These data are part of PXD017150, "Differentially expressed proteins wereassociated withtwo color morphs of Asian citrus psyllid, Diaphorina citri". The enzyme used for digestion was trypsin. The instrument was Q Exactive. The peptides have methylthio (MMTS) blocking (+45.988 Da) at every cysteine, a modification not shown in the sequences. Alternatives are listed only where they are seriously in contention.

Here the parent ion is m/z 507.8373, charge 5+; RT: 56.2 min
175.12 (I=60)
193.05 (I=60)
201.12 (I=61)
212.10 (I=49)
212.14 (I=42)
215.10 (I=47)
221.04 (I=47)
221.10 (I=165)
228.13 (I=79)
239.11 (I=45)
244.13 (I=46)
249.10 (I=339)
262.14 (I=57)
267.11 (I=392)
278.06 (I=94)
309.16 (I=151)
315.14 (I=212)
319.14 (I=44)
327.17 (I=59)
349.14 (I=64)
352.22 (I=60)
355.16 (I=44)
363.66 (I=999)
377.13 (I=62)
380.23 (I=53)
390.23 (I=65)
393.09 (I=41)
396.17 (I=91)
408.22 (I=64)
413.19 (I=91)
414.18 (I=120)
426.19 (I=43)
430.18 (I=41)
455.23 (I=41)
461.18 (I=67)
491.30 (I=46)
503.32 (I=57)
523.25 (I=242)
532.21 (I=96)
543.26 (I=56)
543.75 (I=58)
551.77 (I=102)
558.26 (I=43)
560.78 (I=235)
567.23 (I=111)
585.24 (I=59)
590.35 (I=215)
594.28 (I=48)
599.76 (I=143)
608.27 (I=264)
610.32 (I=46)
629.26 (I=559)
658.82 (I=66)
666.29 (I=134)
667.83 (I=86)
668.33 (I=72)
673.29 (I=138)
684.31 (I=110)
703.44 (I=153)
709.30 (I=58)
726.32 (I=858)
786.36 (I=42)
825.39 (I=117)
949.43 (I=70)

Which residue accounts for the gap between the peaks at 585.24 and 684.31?
Gap of 99.07 observed, consistent with residue mass 99.07 for valine (V).

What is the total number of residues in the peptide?
The peptide has 23 residues.

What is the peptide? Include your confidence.
EHFGNVKPPNVDCAGVVPPAHCR
How sure: 99%
Other contenders: nothing close

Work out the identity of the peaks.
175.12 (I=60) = y1
193.05 (I=60) = int. CA-28
201.12 (I=61) = ?
212.10 (I=49) = int. PN
212.14 (I=42) = ?
215.10 (I=47) = int. VD
221.04 (I=47) = int. CA
221.10 (I=165) = ?
228.13 (I=79) = int. AGV
239.11 (I=45) = a2
244.13 (I=46) = ?
249.10 (I=339) = b2-18
262.14 (I=57) = ?
267.11 (I=392) = b2
278.06 (I=94) = int. CAG
309.16 (I=151) = int. PPN
315.14 (I=212) = y5^2
319.14 (I=44) = int. FGN
327.17 (I=59) = ?
349.14 (I=64) = ?
352.22 (I=60) = ?
355.16 (I=44) = ?
363.66 (I=999) = y6^2
377.13 (I=62) = int. CAGV
380.23 (I=53) = ?
390.23 (I=65) = ?
393.09 (I=41) = int. DCAG
396.17 (I=91) = b3-18
408.22 (I=64) = int. PPNV
413.19 (I=91) = ?
414.18 (I=120) = b3
426.19 (I=43) = ?
430.18 (I=41) = ?
455.23 (I=41) = b8^2
461.18 (I=67) = y3
491.30 (I=46) = ?
503.32 (I=57) = ?
523.25 (I=242) = int. PPNVD
532.21 (I=96) = y4
543.26 (I=56) = ?
543.75 (I=58) = ?
551.77 (I=102) = b10-18^2
558.26 (I=43) = ?
560.78 (I=235) = b10^2
567.23 (I=111) = b5-18
585.24 (I=59) = b5
590.35 (I=215) = ?
594.28 (I=48) = ?
599.76 (I=143) = ?
608.27 (I=264) = ?
610.32 (I=46) = b11^2
629.26 (I=559) = y5
658.82 (I=66) = b12-18^2
666.29 (I=134) = b6-18
667.83 (I=86) = b12^2
668.33 (I=72) = ?
673.29 (I=138) = ?
684.31 (I=110) = b6
703.44 (I=153) = ?
709.30 (I=58) = y6-17
726.32 (I=858) = y6
786.36 (I=42) = ?
825.39 (I=117) = y7
949.43 (I=70) = ?

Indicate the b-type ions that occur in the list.
b2, b3, b5, b6, b8, b10, b11 and b12.